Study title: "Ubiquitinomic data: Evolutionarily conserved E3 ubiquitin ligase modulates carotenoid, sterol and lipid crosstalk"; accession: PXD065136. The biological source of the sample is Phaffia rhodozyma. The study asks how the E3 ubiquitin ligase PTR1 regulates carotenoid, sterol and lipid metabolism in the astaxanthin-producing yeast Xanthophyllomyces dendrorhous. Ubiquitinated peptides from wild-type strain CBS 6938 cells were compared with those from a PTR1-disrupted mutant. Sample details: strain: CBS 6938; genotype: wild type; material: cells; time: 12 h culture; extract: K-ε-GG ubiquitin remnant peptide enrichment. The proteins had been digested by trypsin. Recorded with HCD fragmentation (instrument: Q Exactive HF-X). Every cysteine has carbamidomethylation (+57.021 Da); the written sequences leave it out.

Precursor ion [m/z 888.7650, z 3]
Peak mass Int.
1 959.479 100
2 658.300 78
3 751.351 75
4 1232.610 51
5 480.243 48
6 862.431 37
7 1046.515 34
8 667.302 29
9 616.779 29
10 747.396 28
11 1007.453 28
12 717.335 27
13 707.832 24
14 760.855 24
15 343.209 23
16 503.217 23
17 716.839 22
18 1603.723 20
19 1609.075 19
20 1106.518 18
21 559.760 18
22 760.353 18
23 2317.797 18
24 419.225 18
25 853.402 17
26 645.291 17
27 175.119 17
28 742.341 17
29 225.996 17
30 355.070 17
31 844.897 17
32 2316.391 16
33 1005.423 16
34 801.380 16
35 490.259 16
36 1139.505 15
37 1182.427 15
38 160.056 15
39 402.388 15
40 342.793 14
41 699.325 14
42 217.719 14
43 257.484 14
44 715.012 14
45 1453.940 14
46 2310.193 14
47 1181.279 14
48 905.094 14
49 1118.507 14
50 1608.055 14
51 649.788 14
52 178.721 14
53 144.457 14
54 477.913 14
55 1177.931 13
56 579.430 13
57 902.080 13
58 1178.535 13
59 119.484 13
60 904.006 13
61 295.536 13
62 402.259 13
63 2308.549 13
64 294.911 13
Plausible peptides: {"TNHHGHTGYINTVSVSPDGSLAASGGK": "probable, 90%"}
Modifications: none; Elemental formula: C112H174N36O40; Theoretical neutral mass: 2663.2688 Da; Precursor error: +1.6 ppm; Bond coverage: 12 of 26; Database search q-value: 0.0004; Protein: G protein beta subunit-like protein (A0A0F7SLI5); Protein's organism: Phaffia rhodozyma
Annotation: y5 at 419.225 | y11^2+ at 480.243 | y6 at 490.259 | b9^2+ at 503.217 | b10^2+ at 559.760 | b11^2+ at 616.779 | b12-H2O^2+ at 658.300 | b12^2+ at 667.302 | b13-H2O^2+ at 707.832 | b13^2+ at 716.839 | b13^2+ iso1 at 717.335 | y9 at 747.396 | b14-H2O^2+ at 751.351 | b14^2+ at 760.353 | b14^2+ iso1 at 760.855 | b15-NH3^2+ at 801.380 | b16-NH3^2+ at 844.897 | b16^2+ at 853.402 | y10 at 862.431 | y11 at 959.479 | b9 at 1005.423 | y12 at 1046.515 | b10 at 1118.507 | y14 at 1232.610